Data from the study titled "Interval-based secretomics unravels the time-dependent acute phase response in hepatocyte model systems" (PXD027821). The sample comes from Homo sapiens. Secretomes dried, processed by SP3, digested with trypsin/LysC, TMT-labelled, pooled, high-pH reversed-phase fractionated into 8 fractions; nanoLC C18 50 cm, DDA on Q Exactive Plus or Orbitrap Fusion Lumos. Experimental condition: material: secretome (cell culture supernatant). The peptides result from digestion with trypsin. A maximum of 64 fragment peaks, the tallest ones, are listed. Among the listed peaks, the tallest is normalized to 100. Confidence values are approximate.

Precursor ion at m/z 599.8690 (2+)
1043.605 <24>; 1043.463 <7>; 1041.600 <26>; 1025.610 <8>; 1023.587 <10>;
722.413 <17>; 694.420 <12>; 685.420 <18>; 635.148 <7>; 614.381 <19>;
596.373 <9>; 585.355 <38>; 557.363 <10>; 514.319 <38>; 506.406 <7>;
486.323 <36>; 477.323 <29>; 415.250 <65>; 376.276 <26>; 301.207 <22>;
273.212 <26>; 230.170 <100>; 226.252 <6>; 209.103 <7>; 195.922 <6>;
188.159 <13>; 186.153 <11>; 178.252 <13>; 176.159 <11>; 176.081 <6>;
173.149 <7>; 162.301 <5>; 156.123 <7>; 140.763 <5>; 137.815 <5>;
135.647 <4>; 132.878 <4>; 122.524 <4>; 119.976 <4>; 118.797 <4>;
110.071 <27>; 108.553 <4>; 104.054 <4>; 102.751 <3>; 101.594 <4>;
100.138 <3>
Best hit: [+229.1629]-ANVAHTK[+229.1629], very high
Modifications: a TMT 6/10/11-plex tag on the N-terminus and a TMT 6/10/11-plex tag on K7
Calculated mass: 1197.7236 Da
Matched intensity: 69%
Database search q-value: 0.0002
Protein's organism: Homo sapiens
Observed mass: 1197.723 Da
Order not shown by the fragments: none
Fragment matches: 376.28 -> y1 +K[+229.1629]; 477.32 -> y2 +T; 614.38 -> y3 +H; 685.42 -> y4 +A; 301.21 -> b1 +[+229.1629]-A; 415.25 -> b2 +N; 514.32 -> b3 +V; 585.36 -> b4 +A; 722.41 -> b5 +H; 596.37 -> y3-18; 273.21 -> a1; 486.32 -> a3; 557.36 -> a4; 694.42 -> a5; 209.10 -> int AH; 110.07 -> imm. H; 230.17 -> cleaved tag